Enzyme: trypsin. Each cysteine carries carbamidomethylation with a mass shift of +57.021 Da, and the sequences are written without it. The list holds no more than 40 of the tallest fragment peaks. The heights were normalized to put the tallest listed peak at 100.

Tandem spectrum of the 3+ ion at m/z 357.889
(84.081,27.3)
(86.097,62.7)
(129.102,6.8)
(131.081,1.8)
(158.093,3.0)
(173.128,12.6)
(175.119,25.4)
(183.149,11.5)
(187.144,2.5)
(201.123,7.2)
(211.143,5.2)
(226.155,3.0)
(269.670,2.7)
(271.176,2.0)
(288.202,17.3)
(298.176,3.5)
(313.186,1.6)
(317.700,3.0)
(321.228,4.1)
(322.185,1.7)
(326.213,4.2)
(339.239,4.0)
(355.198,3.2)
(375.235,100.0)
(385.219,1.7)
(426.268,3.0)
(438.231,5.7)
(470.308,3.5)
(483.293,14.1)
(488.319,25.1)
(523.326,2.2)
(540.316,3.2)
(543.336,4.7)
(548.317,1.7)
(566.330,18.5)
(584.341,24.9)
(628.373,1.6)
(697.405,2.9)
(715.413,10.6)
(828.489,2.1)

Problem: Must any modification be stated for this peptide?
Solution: No.

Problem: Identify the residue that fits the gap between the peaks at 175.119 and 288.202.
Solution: Here the gap is 113.083, a match for leucine or isoleucine (L/I) with its residue mass of 113.084.

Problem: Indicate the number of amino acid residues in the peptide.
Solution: 10 residues long.

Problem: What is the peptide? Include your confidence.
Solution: KPLSGTLSIR (confidence 0.99)

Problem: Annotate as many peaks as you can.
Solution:
| m/z | ion |
|---|---|
| 84.081 | imm. K-NH3 |
| 86.097 | imm. L/I |
| 158.093 | y1-NH3 |
| 173.128 | int(LS-CO) |
| 175.119 | y1 |
| 183.149 | int(PL-CO) |
| 201.123 | int(LS) |
| 211.143 | int(PL) |
| 226.155 | b2 |
| 271.176 | y2-NH3 |
| 288.202 | y2 |
| 298.176 | int(PLS) |
| 321.228 | b3-H2O |
| 339.239 | b3 |
| 355.198 | int(PLSG) |
| 375.235 | y3 |
| 426.268 | b4 |
| 470.308 | y4-H2O |
| 483.293 | b5 |
| 488.319 | y4 |
| 566.330 | b6-H2O |
| 584.341 | b6 |
| 628.373 | y6-H2O |
| 715.413 | y7-H2O |
| 828.489 | y8-H2O |